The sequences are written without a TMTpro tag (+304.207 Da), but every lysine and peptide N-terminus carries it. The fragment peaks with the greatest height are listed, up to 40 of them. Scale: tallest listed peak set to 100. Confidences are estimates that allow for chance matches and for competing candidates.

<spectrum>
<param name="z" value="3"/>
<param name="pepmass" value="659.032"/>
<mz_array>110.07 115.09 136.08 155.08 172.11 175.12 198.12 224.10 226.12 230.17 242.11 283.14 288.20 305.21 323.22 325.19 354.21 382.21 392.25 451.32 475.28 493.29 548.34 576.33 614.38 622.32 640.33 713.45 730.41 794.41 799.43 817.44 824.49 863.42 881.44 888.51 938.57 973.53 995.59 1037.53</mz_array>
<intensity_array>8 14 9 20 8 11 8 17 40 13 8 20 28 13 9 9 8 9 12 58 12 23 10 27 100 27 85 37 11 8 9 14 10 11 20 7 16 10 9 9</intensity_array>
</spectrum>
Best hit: STM[+15.9949]PGSVGPQVYK
Match probability: 0.99
Could also be: none close
PTMs: oxidation on M3 | Monoisotopic mass: 1974.0741 Da | Explained intensity: 84% | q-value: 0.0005 | Organism: Homo sapiens
Identified fragments: 136.08 (immonium Y), 155.08 (internal-PG), 198.12 (internal-PQ-CO), 224.10 (internal-PGS-H2O), 226.12 (internal-PQ), 242.11 (internal-PGS), 283.14 (internal-GPQ), 305.21 (tag ion), 325.19 (internal-PQV), 382.21 (internal-VGPQ), 392.25 (b1), 451.32 (y1), 475.28 (b2-H2O), 493.29 (b2), 576.33 (b3-CH4SO), 614.38 (y2), 622.32 (b3-H2O), 640.33 (b3), 713.45 (y3), 730.41 (b5-CH4SO), 794.41 (b5), 817.44 (b6-CH4SO), 824.49 (y4-NH3), 863.42 (b6-H2O), 881.44 (b6), 938.57 (y5), 973.53 (b8-CH4SO), 995.59 (y6), 1037.53 (b8)

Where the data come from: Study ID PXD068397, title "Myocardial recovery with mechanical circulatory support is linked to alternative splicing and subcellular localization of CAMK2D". The origin of the sample is Homo sapiens. Cleaved with trypsin. What were the spectra measured on? Q Exactive HF-X. Fragments with a clear isotope pattern were recalculated as singly charged ions.